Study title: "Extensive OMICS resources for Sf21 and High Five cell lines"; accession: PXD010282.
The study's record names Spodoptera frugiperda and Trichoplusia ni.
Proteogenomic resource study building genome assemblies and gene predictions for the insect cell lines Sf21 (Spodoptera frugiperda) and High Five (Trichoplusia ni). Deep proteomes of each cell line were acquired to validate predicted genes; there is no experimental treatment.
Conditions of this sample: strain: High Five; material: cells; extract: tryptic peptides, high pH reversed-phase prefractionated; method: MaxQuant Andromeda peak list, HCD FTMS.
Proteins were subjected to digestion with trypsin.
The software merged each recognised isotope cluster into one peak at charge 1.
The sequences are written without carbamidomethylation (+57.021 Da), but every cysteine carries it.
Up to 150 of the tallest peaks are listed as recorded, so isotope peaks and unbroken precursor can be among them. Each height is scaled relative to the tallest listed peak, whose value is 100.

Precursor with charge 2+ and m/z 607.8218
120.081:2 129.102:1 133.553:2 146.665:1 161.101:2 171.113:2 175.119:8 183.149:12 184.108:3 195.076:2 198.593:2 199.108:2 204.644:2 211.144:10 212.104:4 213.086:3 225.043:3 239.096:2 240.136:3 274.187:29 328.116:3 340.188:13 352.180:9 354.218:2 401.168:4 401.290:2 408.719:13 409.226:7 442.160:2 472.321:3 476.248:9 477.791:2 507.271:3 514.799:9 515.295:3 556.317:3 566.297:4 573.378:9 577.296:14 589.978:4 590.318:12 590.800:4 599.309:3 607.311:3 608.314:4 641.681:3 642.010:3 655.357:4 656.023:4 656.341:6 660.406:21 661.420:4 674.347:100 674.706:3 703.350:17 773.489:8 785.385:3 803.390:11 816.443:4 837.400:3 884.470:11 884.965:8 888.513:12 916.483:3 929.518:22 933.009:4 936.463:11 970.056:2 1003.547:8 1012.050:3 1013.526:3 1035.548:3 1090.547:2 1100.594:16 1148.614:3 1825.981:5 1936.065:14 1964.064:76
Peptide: NPDDLSTAILR
Match confidence: firm, 99%
Formula: C51H87N15O19 | Precursor error: -1.0 ppm | Explained intensity: 16% | Cleavages seen: 9 of 10 | Observed mass: 1213.629 Da | Cleavage: one end was not made by the enzyme
Peak annotations: y1 = 175.119 | a2 = 184.108 | b2-NH3 = 195.076 | b2 = 212.104 | y3 = 401.290 | b4 = 442.160 | y4 = 472.321 | y5 = 573.378 | precursor-NH3^2+ = 599.309 | y6 = 660.406 | y7 = 773.489 | y8 = 888.513 | y9 = 1003.547 | y10 = 1100.594